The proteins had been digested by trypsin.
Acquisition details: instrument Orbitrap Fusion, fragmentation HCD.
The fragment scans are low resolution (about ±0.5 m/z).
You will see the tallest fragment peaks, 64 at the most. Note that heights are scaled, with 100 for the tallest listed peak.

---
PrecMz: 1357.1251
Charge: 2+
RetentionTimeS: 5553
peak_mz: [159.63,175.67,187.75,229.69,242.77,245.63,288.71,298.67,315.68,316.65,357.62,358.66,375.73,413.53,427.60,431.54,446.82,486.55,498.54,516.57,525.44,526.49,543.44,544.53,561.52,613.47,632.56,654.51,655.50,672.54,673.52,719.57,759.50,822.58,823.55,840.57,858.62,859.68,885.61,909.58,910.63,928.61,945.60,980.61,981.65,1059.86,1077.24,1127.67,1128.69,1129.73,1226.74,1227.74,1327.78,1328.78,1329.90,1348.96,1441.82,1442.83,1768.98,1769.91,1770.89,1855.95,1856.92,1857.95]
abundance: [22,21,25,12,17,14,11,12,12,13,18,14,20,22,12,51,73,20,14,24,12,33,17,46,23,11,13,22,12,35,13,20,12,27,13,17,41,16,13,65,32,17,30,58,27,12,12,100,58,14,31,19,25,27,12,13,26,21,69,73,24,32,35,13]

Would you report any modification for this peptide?
No reportable modification.

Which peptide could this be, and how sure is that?
SVEDLQWSPTENTVFASCSADASIR
Confidence: 99%

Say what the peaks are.
526.49 [b5-H2O] | 543.44 [y5-H2O] | 544.53 [b5] | 561.52 [y5] | 632.56 [y6] | 654.51 [b6-H2O] | 672.54 [b6] | 673.52 [b6 M+1] | 719.57 [y7] | 822.58 [y8] | 823.55 [y8 M+1] | 840.57 [b7-H2O] | 858.62 [b7] | 859.68 [b7 M+1] | 909.58 [y9] | 910.63 [y9 M+1] | 928.61 [b8-NH3] | 945.60 [b8] | 980.61 [y10] | 981.65 [y10 M+1] | 1127.67 [y11] | 1128.69 [y11 M+1] | 1226.74 [y12] | 1227.74 [y12 M+1] | 1327.78 [y13] | 1441.82 [y14] | 1442.83 [y14 M+1] | 1768.98 [y17] | 1769.91 [y17 M+1] | 1855.95 [y18] | 1856.92 [y18 M+1]

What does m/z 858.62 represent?
m/z: 858.62 | Ion: b7 | Description: the first 7 residues (SVEDLQW), charge 1+